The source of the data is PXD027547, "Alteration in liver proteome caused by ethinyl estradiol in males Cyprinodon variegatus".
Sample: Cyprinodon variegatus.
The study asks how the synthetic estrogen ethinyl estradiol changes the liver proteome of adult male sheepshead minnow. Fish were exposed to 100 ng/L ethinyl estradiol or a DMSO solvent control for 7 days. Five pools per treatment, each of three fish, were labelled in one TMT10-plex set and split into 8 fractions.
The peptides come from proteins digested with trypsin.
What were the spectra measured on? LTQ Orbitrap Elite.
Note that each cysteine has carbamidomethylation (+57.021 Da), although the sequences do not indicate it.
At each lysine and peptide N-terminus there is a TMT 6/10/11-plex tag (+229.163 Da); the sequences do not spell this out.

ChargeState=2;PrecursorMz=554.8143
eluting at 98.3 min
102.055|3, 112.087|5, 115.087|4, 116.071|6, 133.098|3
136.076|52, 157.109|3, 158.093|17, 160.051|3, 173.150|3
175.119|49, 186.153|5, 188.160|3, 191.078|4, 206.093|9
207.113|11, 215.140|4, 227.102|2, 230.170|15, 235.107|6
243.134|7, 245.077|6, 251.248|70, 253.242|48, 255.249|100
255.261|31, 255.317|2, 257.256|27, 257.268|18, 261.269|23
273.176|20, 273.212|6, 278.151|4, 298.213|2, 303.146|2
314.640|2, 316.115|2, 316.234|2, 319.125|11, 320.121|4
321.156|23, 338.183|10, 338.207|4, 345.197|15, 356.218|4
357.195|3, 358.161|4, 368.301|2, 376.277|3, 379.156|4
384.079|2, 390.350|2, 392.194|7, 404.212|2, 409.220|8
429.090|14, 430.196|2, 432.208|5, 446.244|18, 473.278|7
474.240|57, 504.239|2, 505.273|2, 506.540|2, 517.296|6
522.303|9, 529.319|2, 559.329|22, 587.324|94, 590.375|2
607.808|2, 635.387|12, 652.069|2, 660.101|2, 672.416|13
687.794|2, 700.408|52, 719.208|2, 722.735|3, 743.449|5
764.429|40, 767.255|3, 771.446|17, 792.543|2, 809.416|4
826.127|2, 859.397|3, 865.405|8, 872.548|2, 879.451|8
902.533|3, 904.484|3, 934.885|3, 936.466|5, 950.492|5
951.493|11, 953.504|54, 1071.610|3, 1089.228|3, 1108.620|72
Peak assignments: y(1) at 175.119; y(2) at 338.183; y(3) at 409.220; y(4) at 522.303; y(5) at 635.387; y(6) at 764.429; b(1) at 345.197; b(2) at 474.240; b(3) at 587.324; b(4) at 700.408; b(5) at 771.446; y(1)-H2O at 157.109; y(1)-NH3 at 158.093; y(2)-NH3 at 321.156; y(3)-NH3 at 392.194; y(4)-NH3 at 505.273; a(2) at 446.244; a(3) at 559.329; a(4) at 672.416; a(5) at 743.449; parent at 1108.620; int LLA at 298.213; int ELL-H2O at 338.207; int ELL at 356.218; immonium E at 102.055; immonium R-NH3 at 112.087; immonium Y at 136.076; intact tag at 230.170
Peptide: DELLAYR [99%]
Precursor error: +1.2 ppm
Matched intensity: 49%
Bond coverage: 6 of 6
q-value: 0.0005
From protein: N-acetyltaurine hydrolase (A0A3Q2EGX4)
Residues: 82-88
Observed mass: 1107.614 Da
Order not fixed by the main ion series: none